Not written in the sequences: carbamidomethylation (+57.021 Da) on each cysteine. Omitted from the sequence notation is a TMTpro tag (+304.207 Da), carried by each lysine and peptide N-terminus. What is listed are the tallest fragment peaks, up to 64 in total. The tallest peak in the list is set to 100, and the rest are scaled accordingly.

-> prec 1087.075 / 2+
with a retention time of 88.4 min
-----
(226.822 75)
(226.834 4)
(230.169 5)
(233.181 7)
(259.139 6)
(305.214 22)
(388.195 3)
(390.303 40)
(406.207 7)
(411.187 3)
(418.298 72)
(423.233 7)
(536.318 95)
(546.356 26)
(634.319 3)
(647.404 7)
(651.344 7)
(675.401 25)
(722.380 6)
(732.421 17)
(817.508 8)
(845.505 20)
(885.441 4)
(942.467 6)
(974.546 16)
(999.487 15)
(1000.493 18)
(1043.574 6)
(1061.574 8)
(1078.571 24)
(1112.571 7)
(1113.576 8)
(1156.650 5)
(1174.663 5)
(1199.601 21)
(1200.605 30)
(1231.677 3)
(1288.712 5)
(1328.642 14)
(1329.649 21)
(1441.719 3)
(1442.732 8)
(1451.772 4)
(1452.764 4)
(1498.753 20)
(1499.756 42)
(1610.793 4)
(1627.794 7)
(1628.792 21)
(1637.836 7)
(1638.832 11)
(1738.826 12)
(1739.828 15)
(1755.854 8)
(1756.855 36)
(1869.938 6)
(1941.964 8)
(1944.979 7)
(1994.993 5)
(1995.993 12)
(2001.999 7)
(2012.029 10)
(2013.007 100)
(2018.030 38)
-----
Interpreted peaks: y3 = 423.233 | y4 = 536.318 | y5 = 651.344 | y6 = 722.380 | y7 = 885.441 | y8 = 942.467 | y9 = 999.487 | y10 = 1112.571 | y11 = 1199.601 | y12 = 1328.642 | y13 = 1441.719 | y14 = 1498.753 | y15 = 1627.794 | y16 = 1755.854 | b1 = 418.298 | b2 = 546.356 | b3 = 675.401 | b4 = 732.421 | b5 = 845.505 | b6 = 974.546 | b7 = 1061.574 | b8 = 1174.663 | b9 = 1231.677 | b10 = 1288.712 | b11 = 1451.772 | b13 = 1637.836 | y2-17 = 259.139 | y3-17 = 406.207 | y5-17 = 634.319 | y16-17 = 1738.826 | b7-18 = 1043.574 | b8-18 = 1156.650 | a1 = 390.303 | a3 = 647.404 | a5 = 817.508 | precursor-17^2 = 1078.571 | intact tag = 305.214 | y9 13C = 1000.493 | y10 13C = 1113.576 | y11 13C = 1200.605 | y12 13C = 1329.649 | b11 13C = 1452.764 | b13 13C = 1638.832 | y16-17 13C = 1739.828
Call: IQEGIESLGGYADIFTR
Probability: 99%
Alternatives: nothing close
Molecular formula: C91[13C]7H154N22[15N]2O31; Calculated monoisotopic mass: 2172.1387 Da; Matched intensity: 63%; Bonds covered: 14 of 16; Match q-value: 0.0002; Observed mass: 2172.135 Da; Order not shown by the fragments: F15-R17

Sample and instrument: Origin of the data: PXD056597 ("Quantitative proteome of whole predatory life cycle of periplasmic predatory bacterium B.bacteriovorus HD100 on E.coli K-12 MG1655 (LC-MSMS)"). The sample was prepared from Bdellovibrio bacteriovorus HD100. Cell pellets boiled in SDS/DTT, SP3 cleanup, trypsin digestion, TMTpro 18-plex labelling with pooled reference, high-pH reversed-phase prefractionation into 9 pools, nano-LC C18 DDA on Orbitrap with HCD. Sample details: strain: HD100 and K-12 MG1655; material: cell pellet; genotype: wild type; medium: Ca/HEPES buffer. Cleaved with trypsin. Measured on Orbitrap Fusion Lumos.